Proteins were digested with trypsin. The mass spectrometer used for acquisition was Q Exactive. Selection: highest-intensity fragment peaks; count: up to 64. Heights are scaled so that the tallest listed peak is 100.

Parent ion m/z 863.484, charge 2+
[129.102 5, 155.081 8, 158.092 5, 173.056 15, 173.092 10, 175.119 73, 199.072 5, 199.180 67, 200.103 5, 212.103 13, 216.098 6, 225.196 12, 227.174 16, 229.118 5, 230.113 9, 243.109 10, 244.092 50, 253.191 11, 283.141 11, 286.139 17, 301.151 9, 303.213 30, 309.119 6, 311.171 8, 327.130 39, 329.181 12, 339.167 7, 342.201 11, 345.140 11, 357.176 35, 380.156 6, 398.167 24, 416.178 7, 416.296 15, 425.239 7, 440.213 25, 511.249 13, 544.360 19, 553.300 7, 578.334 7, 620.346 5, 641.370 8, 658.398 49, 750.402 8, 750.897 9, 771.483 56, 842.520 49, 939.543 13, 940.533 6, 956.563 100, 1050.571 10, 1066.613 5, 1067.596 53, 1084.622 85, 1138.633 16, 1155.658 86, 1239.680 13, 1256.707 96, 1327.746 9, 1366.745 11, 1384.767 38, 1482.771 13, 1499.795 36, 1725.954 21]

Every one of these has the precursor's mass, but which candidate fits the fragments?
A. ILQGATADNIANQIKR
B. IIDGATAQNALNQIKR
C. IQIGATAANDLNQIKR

Choose B, IIDGATAQNALNQIKR.

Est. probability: 0.99
Interpreted peaks: 155.08 -> internal-AT-H2O, 158.09 -> y1-NH3, 173.06 -> internal-DG, 173.09 -> internal-AT, 175.12 -> y1, 199.18 -> a2, 200.10 -> internal-AQ, 212.10 -> internal-GAT-H2O, 227.17 -> b2, 229.12 -> internal-ID, 230.11 -> internal-GAT, 243.11 -> internal-QN, 244.09 -> internal-DGA, 283.14 -> internal-TAQ-H2O, 286.14 -> internal-IDG, 301.15 -> internal-TAQ, 303.21 -> y2, 342.20 -> b3, 345.14 -> internal-DGAT, 357.18 -> internal-IDGA, 416.30 -> y3, 544.36 -> y4, 553.30 -> b6-H2O, 578.33 -> y10²⁺, 620.35 -> y11-NH3²⁺, 641.37 -> y5-NH3, 658.40 -> y5, 750.40 -> y14²⁺, 750.90 -> y14²⁺ M+1, 771.48 -> y6, 842.52 -> y7, 939.54 -> y8-NH3, 956.56 -> y8, 1067.60 -> y9-NH3, 1084.62 -> y9, 1138.63 -> y10-NH3, 1155.66 -> y10, 1239.68 -> y11-NH3, 1256.71 -> y11, 1327.75 -> y12, 1366.75 -> y13-H2O, 1384.77 -> y13, 1482.77 -> y14-NH3, 1499.80 -> y14, 1725.95 -> prec